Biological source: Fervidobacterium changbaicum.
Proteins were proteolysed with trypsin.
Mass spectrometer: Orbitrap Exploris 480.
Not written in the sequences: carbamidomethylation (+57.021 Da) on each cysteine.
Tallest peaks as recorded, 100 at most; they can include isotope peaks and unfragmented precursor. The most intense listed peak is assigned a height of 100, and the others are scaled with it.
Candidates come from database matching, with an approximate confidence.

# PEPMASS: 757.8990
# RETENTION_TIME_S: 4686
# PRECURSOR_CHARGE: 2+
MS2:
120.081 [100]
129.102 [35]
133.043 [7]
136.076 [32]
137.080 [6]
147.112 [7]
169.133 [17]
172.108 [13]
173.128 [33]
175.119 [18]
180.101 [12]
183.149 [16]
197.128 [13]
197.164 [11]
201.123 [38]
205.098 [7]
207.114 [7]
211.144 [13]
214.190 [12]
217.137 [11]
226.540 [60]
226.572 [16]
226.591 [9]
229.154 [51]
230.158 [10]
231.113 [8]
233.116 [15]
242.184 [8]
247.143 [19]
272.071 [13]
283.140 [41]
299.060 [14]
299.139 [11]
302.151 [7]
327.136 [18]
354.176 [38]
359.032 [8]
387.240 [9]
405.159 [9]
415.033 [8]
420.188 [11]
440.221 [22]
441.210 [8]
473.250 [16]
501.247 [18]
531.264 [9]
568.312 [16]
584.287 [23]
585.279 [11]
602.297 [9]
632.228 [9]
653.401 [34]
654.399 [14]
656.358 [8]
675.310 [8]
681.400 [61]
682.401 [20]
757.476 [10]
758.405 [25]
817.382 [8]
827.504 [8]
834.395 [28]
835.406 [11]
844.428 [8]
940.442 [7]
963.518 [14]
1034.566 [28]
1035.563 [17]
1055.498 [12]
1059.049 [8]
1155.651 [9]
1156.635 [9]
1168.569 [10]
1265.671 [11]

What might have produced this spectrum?
  KIYYIPGQAFTVD	0.99

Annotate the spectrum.
F immonium at 120.081 | b5 at 681.400 | int(PGQ) at 283.140 | int(PGQA) at 354.176 | a5 at 653.401 | Y immonium at 136.076 | y8 at 834.395 | b9 at 1034.566 | int(IYY) at 440.221 | b5 M+1 at 682.401 | int(PGQAF) at 501.247 | b9 M+1 at 1035.563 | b4 at 568.312 | y2 at 233.116 | a5 M+1 at 654.399 | b8 at 963.518 | a2 at 214.190 | b11-17 at 1265.671 | y8 M+1 at 835.406 | int(PGQAFT) at 602.297 | b3-18 at 387.240 | b2 at 242.184 | y8-17 at 817.382 | Y immonium M+1 at 137.080

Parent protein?
PLP-dependent aminotransferase family protein (CBS1_01045, A0ABX5QUP2), residues 359 to 371.